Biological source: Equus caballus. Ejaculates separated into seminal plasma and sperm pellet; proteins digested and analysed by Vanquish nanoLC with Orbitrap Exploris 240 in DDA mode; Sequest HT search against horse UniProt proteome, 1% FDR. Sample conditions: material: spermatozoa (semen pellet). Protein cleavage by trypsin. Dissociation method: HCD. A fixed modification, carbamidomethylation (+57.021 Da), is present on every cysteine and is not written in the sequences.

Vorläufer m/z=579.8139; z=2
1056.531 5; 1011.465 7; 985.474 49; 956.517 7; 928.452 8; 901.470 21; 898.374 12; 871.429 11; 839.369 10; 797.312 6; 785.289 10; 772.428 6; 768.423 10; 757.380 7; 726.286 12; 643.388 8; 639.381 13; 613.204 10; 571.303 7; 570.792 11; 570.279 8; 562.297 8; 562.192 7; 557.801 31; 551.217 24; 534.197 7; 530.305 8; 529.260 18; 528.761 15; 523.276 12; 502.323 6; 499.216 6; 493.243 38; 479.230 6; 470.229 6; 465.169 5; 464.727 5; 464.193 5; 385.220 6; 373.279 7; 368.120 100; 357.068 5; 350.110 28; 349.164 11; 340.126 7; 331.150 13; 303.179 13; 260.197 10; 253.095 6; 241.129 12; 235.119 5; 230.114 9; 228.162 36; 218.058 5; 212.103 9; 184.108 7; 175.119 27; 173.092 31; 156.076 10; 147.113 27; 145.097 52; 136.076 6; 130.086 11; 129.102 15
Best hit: TREEIQNIR [0.90]
Modifications: none
Elemental formula: C47H83N17O17
Calculated monoisotopic mass: 1157.6153 Da
Precursor error: -1.8 ppm
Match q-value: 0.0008
Protein: Pyruvate dehydrogenase E1 component subunit alpha (PDHA2, A0A5F5PZG6)
Position in protein: 352-360
Neutral mass: 1157.613 Da
Order not fixed by the main ion series: T1-R2
Assigned peaks:
175.12: y1
241.13: b2-NH3
385.22: y3-NH3
499.22: b4-NH3
530.31: y4
571.30: precursor-NH3++
643.39: y5
757.38: b6
772.43: y6
871.43: b7
901.47: y7
Likely interfering peptide: TAGCEHELLK (2+), giving y1 147.11, b2 173.09, b3 230.11, y2 260.20, y3 373.28, y4 502.32, y5 639.38, y6 768.42, b7 785.29, b8 898.37, y7 928.45, y8 985.47